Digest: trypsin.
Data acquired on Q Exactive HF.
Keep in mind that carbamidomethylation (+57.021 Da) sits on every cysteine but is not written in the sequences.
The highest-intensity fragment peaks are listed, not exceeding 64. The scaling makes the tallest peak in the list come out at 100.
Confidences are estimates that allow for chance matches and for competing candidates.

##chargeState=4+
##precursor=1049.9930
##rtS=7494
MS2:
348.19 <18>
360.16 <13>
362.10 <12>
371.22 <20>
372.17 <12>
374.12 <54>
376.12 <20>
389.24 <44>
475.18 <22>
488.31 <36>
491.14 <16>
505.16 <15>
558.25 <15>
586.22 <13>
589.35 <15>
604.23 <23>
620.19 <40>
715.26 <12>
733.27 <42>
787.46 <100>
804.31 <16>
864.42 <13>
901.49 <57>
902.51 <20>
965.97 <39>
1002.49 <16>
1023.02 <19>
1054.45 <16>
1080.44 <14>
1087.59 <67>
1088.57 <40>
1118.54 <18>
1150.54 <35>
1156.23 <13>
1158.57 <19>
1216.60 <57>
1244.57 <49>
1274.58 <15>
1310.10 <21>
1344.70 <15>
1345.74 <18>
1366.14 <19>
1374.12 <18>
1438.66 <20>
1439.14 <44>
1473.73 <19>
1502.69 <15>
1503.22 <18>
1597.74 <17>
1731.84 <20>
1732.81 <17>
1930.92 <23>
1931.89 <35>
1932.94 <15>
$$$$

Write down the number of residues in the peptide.
It has 36 residues.

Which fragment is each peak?
360.16  b3
362.10  internal DMD
371.22  y3-18
372.17  internal EEI
374.12  internal DEE
376.12  internal MDE
389.24  y3
475.18  b4
488.31  y4
491.14  internal DMDE
586.22  b5-18
589.35  y5
604.23  b5
715.26  b6-18
733.27  b6
787.46  y7
901.49  y8
965.97  y16(2+)
1080.44  b9
1087.59  y9
1158.57  y20(2+)
1216.60  y10
1244.57  y22(2+)
1310.10  y23(2+)
1344.70  y11
1374.12  y24(2+)
1438.66  y25(2+)
1473.73  y12
1502.69  y26(2+)
1731.84  y14
1732.81  y30(2+)
1930.92  y16

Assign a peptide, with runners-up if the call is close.
LDMDEEIAYIKEQMGDNSAIAQEEEKEWNPTTVELK
Confidence: very high
Competing matches: n/a